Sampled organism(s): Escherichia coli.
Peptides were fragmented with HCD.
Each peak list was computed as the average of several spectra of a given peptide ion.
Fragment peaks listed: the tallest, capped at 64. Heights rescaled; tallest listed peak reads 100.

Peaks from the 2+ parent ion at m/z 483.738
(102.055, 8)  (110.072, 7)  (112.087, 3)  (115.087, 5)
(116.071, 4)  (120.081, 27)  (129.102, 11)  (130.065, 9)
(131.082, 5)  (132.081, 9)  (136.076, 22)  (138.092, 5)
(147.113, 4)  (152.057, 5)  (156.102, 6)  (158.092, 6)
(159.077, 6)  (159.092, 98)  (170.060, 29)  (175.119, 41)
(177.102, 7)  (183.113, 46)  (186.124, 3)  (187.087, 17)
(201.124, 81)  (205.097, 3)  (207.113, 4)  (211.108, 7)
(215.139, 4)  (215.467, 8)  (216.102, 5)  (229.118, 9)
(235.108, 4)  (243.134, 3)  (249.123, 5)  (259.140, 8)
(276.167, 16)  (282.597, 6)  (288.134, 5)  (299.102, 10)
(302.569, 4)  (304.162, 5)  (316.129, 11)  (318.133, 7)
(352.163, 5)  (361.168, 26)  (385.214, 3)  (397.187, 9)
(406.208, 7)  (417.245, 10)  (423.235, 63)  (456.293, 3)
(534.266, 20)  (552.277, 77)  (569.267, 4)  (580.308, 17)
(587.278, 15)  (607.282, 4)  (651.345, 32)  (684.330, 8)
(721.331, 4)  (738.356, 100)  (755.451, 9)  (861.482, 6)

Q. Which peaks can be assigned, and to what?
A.
102.055 → a(1)
112.087 → imm. R-NH3
120.081 → imm. F
158.092 → y(1)-NH3
159.092 → imm. W
175.119 → y(1)
201.124 → a(2)
211.108 → b(2)-H2O
229.118 → b(2)
249.123 → FT internal
259.140 → y(2)-NH3
276.167 → y(2)
288.134 → WE-CO internal
316.129 → WE internal
361.168 → y(5)-NH3++
397.187 → b(3)-H2O
406.208 → y(3)-NH3
423.235 → y(3)
534.266 → y(4)-H2O
552.277 → y(4)
721.331 → y(5)-NH3
738.356 → y(5)

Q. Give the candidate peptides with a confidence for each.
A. EVWEFTR [near certain]

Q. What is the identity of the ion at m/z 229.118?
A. What appears at m/z 229.118 is b(2), namely the first 2 residues (EV), charge 1+.